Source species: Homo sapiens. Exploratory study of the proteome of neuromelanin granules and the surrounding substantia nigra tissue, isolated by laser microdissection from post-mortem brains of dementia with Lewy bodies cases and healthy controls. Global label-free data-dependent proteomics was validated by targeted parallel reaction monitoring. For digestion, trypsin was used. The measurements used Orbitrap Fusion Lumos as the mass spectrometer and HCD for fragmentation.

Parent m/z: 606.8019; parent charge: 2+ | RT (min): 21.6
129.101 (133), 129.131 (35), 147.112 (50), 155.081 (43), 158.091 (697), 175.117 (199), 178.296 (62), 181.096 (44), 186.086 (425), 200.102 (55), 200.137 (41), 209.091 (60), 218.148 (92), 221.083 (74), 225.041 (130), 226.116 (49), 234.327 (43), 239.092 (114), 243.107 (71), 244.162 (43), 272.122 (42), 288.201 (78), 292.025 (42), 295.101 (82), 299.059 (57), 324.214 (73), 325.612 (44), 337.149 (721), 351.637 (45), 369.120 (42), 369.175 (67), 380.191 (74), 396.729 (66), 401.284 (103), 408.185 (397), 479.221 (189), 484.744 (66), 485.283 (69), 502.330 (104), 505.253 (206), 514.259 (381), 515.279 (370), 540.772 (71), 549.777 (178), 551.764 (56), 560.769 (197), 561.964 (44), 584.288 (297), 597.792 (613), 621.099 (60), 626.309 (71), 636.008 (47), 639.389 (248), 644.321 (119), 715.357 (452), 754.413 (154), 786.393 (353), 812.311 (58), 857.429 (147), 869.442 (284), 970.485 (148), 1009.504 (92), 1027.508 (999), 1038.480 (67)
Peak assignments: 158.091: a2, 175.117: y1, 186.086: b2, 243.107: b3, 288.201: y2, 401.284: y3, 502.330: y4, 505.253: y9-H2O^2, 514.259: y9^2, 540.772: y10-H2O^2, 549.777: y10^2, 597.792: prec-H2O^2, 639.389: y5, 754.413: y6, 812.311: b8, 869.442: y7, 970.485: y8, 1009.504: y9-H2O, 1027.508: y9, 1038.480: b10
Leading candidate: (+57.02)-GAGTDDHTLIR (confidence 85%)
Mods: carbamidomethylation on the N-terminus | Theoretical neutral mass: 1211.5895 Da | Precursor error: -0.2 ppm | Intensity explained: 49% | Bond coverage: 10 of 10 | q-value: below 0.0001 | Species: Homo sapiens | Measured neutral mass: 1211.589 Da | Stretches of unproven order: none